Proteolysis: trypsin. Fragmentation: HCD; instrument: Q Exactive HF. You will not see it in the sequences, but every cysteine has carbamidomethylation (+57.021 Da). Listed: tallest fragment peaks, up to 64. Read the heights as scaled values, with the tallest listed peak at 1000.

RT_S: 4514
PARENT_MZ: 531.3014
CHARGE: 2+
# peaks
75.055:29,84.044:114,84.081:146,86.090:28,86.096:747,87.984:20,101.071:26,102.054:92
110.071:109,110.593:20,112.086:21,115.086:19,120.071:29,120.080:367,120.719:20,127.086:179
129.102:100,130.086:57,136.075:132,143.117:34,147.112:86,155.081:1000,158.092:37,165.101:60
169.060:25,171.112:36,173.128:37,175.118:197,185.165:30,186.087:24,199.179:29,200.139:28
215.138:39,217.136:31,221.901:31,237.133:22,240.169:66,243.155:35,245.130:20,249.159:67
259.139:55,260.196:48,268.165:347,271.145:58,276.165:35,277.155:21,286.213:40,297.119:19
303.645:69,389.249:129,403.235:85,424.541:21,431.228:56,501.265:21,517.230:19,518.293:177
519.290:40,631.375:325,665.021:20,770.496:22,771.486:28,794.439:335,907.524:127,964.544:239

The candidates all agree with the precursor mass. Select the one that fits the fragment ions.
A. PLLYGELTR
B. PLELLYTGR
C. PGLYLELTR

C fits best.

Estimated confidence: 99%
What each peak is: 84.04 = Imm-E-H2O, 86.10 = Imm-L/I, 102.05 = Imm-E, 112.09 = Imm-R-NH3, 127.09 = a2, 136.08 = Imm-Y, 143.12 = int GL-CO, 155.08 = b2, 158.09 = y1-NH3, 171.11 = int GL, 175.12 = y1, 215.14 = int LT, 240.17 = a3, 249.16 = int LY-CO, 259.14 = y2-NH3, 268.17 = b3, 276.17 = y2, 277.16 = int LY, 389.25 = y3, 403.24 = a4, 431.23 = b4, 501.27 = y4-NH3, 518.29 = y4, 631.38 = y5, 794.44 = y6, 907.52 = y7, 964.54 = y8